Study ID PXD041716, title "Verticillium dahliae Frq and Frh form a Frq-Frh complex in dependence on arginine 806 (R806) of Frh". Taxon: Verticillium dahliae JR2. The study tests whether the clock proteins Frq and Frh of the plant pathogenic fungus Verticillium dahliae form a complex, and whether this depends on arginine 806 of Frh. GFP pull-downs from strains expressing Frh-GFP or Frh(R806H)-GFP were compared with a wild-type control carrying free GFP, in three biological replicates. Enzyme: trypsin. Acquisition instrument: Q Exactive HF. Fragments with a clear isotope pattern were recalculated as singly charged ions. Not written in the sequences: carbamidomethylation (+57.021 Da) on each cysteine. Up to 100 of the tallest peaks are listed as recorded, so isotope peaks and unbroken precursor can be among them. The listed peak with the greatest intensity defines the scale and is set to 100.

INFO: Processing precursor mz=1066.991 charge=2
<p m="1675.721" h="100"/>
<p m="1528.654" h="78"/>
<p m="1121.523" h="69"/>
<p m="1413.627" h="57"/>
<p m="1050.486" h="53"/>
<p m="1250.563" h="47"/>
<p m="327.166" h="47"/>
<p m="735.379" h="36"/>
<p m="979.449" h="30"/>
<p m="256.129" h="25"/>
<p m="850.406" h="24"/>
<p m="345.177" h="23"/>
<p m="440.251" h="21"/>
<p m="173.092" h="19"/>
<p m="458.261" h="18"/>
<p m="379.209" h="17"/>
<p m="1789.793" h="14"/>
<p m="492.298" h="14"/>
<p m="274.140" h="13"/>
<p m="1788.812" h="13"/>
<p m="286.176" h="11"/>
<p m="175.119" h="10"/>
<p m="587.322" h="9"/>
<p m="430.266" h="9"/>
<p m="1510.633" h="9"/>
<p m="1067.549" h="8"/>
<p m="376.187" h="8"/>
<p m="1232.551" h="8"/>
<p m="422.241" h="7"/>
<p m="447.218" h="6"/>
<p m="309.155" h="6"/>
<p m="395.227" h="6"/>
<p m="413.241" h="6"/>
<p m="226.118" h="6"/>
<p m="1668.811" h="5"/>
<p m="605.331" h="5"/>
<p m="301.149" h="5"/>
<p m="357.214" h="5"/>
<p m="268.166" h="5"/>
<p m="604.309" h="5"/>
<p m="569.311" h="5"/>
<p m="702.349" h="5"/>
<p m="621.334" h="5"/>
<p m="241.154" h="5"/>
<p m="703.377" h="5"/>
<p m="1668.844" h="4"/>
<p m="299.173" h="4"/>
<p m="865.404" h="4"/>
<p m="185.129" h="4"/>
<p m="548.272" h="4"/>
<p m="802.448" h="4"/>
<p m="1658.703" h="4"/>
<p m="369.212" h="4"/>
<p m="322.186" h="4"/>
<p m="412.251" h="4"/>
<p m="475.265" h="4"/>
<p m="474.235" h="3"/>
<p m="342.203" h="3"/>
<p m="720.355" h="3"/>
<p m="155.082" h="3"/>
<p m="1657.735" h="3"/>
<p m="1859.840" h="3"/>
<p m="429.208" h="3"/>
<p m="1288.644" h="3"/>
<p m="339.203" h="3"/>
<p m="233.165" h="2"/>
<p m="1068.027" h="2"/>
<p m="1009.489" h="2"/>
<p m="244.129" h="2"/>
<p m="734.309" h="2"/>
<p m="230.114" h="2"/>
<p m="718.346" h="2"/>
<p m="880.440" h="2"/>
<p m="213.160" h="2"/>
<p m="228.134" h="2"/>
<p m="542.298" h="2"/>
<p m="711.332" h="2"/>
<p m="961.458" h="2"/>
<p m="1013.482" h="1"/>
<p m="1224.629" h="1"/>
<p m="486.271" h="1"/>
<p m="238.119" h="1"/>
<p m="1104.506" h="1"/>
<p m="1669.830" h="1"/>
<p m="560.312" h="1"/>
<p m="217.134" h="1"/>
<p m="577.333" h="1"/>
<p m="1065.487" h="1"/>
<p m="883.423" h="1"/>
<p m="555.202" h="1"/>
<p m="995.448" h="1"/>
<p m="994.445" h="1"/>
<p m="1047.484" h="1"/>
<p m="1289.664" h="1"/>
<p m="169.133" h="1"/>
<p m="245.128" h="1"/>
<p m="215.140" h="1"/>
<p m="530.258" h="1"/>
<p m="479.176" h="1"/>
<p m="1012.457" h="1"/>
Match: TATALFDYEAAEDNELGFR (very strong)
Calculated monoisotopic mass: 2131.9698 Da
Explained intensity: 84%
Backbone bonds with an ion: 17 of 18
Peak identities: 1675.721 = y14; 1528.654 = y13; 1121.523 = y10; 1413.627 = y12; 1050.486 = y9; 1250.563 = y11; 327.166 = b4-H2O; 735.379 = y6; 979.449 = y8; 256.129 = b3-H2O; 850.406 = y7; 345.177 = b4; 440.251 = b5-H2O; 173.092 = b2; 458.261 = b5; 379.209 = y3; 492.298 = y4; 274.140 = b3; 1788.812 = y15; 286.176 = TAL internal; 175.119 = y1; 587.322 = b6-H2O; 430.266 = a5; 1510.633 = y13-H2O; 376.187 = LFD internal; 1232.551 = y11-H2O; 226.118 = ATA-H2O internal; 605.331 = b6; 357.214 = ATAL internal; 268.166 = TAL-H2O internal; 604.309 = y5-NH3; 702.349 = b7-H2O; 621.334 = y5; 865.404 = b8-H2O; 185.129 = AL internal; 1658.703 = y14-NH3; 322.186 = y2; 475.265 = y4-NH3; 720.355 = b7; 155.082 = b2-H2O; 1859.840 = y16; 244.129 = ATA internal; 718.346 = y6-NH3; 1104.506 = y10-NH3; 577.333 = a6; 883.423 = b8; 995.448 = b9-H2O 13C; 994.445 = b9-H2O; 479.176 = DYEA internal; 1012.457 = b9